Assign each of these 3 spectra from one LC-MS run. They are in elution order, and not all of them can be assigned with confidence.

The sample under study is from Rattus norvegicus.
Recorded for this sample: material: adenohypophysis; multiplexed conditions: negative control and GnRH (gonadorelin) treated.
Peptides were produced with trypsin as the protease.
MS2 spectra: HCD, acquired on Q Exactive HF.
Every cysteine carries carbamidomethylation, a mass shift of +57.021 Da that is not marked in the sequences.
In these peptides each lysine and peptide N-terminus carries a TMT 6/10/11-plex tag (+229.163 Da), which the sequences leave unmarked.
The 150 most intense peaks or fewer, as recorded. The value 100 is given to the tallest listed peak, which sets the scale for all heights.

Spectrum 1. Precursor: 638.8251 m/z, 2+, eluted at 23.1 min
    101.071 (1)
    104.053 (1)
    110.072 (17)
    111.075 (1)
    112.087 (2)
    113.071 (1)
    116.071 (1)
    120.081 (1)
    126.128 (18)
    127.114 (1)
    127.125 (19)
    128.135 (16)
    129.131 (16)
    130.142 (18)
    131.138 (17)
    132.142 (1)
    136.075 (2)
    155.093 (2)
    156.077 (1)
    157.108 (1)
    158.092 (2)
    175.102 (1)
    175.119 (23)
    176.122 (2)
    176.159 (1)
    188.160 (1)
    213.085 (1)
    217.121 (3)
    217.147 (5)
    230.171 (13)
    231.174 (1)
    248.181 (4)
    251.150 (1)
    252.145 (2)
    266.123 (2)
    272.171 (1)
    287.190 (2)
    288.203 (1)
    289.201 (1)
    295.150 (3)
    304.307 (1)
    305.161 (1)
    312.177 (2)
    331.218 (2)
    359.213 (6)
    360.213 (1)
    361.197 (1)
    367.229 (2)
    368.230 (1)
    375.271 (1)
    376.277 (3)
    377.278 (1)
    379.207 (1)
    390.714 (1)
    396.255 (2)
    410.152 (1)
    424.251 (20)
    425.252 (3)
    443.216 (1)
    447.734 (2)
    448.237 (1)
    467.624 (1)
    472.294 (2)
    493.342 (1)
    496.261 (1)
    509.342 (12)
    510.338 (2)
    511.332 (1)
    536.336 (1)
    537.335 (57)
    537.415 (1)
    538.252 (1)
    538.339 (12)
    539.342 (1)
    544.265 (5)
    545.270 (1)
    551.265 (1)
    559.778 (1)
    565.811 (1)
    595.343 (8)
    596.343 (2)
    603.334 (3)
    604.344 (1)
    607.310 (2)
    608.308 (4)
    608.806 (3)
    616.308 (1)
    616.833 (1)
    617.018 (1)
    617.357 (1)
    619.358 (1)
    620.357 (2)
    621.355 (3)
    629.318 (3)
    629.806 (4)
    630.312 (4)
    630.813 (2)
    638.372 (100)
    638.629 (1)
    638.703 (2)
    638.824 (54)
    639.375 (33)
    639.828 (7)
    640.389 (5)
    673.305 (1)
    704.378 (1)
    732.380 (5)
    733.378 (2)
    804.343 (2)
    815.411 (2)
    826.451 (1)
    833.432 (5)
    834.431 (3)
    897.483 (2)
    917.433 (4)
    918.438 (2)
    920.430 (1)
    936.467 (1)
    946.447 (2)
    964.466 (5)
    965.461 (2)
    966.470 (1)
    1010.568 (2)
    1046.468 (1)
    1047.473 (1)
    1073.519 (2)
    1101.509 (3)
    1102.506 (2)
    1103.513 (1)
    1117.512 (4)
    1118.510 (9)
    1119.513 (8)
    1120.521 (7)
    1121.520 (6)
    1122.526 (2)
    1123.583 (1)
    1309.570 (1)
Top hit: ELMETMHR as its M+1 isotope, 99%
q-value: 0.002
What each peak is: 175.119 is y1; 127.125 is reporter; 126.128 is reporter; 130.142 is reporter; 131.138 is reporter; 110.072 is imm H; 128.135 is reporter; 129.131 is reporter; 230.171 is tag ion; 359.213 is b1; 833.432 is b5; 732.380 is b4; 964.466 is b6; 544.265 is y4; 629.806 is parent-NH3^2+; 917.433 is y7; 630.312 is parent-NH3^2+ iso1; 834.431 is b5 iso1; 629.318 is parent-H2O^2+; 1101.509 is b7; 295.150 is y2-NH3; 603.334 is b3; 158.092 is y1-NH3; 472.294 is b2; 331.218 is a1; 112.087 is imm R-NH3; 965.461 is b6 iso1; 918.438 is y7 iso1; 630.813 is parent-NH3^2+ iso2; 815.411 is b5-H2O; 733.378 is b4 iso1; 946.447 is b6-H2O; 804.343 is y6; 312.177 is y2; 176.122 is y1 iso1; 1102.506 is b7 iso1; 1103.513 is b7 iso2; 104.053 is imm M; 704.378 is a4; 673.305 is y5; 966.470 is b6 iso2; 157.108 is y1-H2O; 443.216 is y3; 545.270 is y4 iso1; 360.213 is b1 iso1; 936.467 is a6; 132.142 is reporter iso1; 231.174 is tag ion iso1; 551.265 is b7^2+; 111.075 is imm H iso1

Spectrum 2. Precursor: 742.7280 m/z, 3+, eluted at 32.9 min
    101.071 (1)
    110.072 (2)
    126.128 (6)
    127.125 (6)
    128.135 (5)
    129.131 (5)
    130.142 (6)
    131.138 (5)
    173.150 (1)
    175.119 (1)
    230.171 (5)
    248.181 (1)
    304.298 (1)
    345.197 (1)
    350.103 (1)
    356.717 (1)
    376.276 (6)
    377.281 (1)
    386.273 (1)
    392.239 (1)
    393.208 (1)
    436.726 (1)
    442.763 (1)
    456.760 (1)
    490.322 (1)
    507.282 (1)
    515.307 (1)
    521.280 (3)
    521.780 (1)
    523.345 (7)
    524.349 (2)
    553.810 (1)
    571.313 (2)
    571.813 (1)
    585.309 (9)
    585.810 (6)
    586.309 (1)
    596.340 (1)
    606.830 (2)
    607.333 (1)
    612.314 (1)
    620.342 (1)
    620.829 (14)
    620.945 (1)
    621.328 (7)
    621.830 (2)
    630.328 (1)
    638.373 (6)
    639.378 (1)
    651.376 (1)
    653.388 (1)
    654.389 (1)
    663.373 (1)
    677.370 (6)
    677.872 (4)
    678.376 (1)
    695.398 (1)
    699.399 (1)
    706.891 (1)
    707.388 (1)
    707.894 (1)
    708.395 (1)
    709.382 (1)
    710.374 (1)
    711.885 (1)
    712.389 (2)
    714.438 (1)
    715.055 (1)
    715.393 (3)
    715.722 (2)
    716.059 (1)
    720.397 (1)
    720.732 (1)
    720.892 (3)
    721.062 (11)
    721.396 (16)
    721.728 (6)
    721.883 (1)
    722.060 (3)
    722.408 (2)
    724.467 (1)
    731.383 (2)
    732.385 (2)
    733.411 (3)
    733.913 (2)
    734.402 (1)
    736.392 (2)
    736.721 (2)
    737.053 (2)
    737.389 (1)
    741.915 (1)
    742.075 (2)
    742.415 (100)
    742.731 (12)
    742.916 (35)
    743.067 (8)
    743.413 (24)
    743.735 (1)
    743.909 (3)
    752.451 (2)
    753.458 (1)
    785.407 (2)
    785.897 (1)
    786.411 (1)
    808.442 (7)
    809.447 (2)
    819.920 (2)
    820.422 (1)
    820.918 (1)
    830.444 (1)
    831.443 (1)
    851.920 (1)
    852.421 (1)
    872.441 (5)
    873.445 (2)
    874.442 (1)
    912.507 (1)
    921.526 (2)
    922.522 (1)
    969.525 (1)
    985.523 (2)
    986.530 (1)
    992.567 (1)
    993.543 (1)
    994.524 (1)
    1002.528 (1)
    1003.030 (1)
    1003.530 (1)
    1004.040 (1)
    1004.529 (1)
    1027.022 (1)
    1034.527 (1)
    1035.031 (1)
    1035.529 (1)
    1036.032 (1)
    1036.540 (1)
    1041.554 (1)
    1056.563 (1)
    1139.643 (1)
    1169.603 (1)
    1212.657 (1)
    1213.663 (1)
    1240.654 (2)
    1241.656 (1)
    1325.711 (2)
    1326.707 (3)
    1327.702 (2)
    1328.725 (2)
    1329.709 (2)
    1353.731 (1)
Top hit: RPTQAEEQALSM(ox)DFK as its M+1 isotope, 99%
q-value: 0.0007
What each peak is: 721.396 is parent-CH4SO^3+ iso1; 620.829 is b9^2+; 721.062 is parent-CH4SO^3+; 585.309 is b8^2+; 808.442 is y5-CH4SO; 621.328 is b9^2+ iso1; 523.345 is y2; 721.728 is parent-CH4SO^3+ iso2; 677.370 is b10^2+; 638.373 is y3; 130.142 is reporter; 126.128 is reporter; 376.276 is y1; 585.810 is b8^2+ iso1; 127.125 is reporter; 128.135 is reporter; 129.131 is reporter; 230.171 is tag ion; 131.138 is reporter; 872.441 is y5; 677.872 is b10^2+ iso1; 521.280 is b7^2+; 720.892 is b11^2+; 722.060 is parent-CH4SO^3+ iso3; 809.447 is y5-CH4SO iso1; 621.830 is b9^2+ iso2; 785.407 is y4; 736.721 is parent-H2O^3+ iso1; 873.445 is y5 iso1; 1240.654 is b9; 921.526 is y6-CH4SO; 736.392 is parent-H2O^3+; 737.053 is parent-H2O^3+ iso2; 985.523 is y6; 712.389 is b11-H2O^2+ iso1; 524.349 is y2 iso1; 639.378 is y3 iso1; 456.760 is b6^2+; 586.309 is b8^2+ iso2; 852.421 is b13^2+ iso1; 1241.656 is b9 iso1; 711.885 is b11-H2O^2+; 386.273 is b1; 436.726 is y5^2+; 678.376 is b10^2+ iso2; 737.389 is parent-H2O^3+ iso3; 1353.731 is b10; 1041.554 is b7; 1212.657 is a9; 851.920 is b13^2+; 786.411 is y4 iso1; 1169.603 is b8; 521.780 is b7^2+ iso1; 922.522 is y6-CH4SO iso1; 393.208 is y4^2+; 992.567 is y7-CH4SO; 377.281 is y1 iso1; 986.530 is y6 iso1; 912.507 is b6; 874.442 is y5 iso2; 1056.563 is y7; 350.103 is internal-SM(ox)D; 101.071 is imm Q; 695.398 is b4-NH3; 612.314 is b9-NH3^2+; 356.717 is b4^2+; 392.239 is b5^2+; 1213.663 is a9 iso1; 785.897 is b12-NH3^2+

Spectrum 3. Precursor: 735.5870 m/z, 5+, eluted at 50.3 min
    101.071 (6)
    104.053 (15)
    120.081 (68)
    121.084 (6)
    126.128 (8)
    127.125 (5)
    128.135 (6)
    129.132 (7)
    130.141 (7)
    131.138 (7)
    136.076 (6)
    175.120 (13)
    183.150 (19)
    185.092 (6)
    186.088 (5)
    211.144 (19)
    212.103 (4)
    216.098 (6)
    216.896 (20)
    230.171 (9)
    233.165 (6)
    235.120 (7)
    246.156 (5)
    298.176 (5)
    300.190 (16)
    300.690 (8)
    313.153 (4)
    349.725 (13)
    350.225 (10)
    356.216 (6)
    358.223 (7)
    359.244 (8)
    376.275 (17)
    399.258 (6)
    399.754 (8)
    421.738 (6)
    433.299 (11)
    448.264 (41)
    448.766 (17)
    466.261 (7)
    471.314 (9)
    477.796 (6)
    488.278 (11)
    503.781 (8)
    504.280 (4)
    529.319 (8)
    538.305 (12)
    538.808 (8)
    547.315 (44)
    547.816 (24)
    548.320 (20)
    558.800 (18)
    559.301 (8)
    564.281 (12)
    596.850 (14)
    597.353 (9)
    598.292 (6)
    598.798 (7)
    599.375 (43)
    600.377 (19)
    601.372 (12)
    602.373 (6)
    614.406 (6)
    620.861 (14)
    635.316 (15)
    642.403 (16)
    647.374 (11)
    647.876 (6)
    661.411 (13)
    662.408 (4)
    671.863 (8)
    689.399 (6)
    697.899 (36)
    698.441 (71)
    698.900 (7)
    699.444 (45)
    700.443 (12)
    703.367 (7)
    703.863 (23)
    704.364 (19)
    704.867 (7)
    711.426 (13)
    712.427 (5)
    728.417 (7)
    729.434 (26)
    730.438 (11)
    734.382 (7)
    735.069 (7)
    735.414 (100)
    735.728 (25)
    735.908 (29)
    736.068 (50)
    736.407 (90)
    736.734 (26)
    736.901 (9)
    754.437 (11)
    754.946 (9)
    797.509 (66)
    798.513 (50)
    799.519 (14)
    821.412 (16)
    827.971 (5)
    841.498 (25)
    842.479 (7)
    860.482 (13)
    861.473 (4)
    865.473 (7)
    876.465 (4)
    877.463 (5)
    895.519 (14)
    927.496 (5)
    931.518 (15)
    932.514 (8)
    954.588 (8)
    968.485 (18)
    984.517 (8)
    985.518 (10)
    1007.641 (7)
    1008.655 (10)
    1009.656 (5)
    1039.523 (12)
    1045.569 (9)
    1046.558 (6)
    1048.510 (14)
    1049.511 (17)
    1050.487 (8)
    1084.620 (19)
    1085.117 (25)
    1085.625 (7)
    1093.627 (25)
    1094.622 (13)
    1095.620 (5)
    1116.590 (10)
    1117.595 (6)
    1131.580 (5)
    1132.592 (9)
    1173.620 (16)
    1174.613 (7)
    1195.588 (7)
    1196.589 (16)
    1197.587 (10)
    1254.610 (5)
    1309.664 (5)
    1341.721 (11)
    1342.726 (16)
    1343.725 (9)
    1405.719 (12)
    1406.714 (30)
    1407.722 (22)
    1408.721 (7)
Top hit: EGLLSMANAGPNTN(deam)GSQFFITTVPTPHLDGK, 70%; EGLLSMANAGPN(deam)TNGSQFFITTVPTPHLDGK, 15%; something unlisted, 15%
What each peak is for the leading candidate: 120.081 is imm F; 547.315 is y8^2+; 448.264 is y6^2+; 697.899 is y11^2+; 729.434 is b5; 1093.627 is y8; 547.816 is y8^2+ iso1; 548.320 is y8^2+ iso2; 376.275 is y1; 448.766 is y6^2+ iso1; 642.403 is b4; 1173.620 is b10; 104.053 is imm M; 931.518 is b7; 895.519 is y6; 596.850 is y9^2+; 711.426 is b5-H2O; 860.482 is b6; 1094.622 is y8 iso1; 661.411 is y4; 538.305 is y8-H2O^2+; 647.374 is y10^2+; 754.437 is y12^2+; 433.299 is y2; 730.438 is b5 iso1; 1116.590 is b9; 230.171 is tag ion; 754.946 is y12^2+ iso1; 1045.569 is b8; 597.353 is y9^2+ iso1; 126.128 is reporter; 538.808 is y8-H2O^2+ iso1; 529.319 is b3; 359.244 is y1-NH3; 932.514 is b7 iso1; 842.479 is b6-H2O; 1174.613 is b10 iso1; 130.141 is reporter; 131.138 is reporter; 129.132 is reporter; 121.084 is imm F iso1; 101.071 is imm Q; 647.876 is y10^2+ iso1; 128.135 is reporter; 1117.595 is b9 iso1; 614.406 is a4; 298.176 is internal-TVP; 127.125 is reporter; 1095.620 is y8 iso2; 827.971 is y13^2+; 712.427 is b5-H2O iso1; 313.153 is internal-PNT; 662.408 is y4 iso1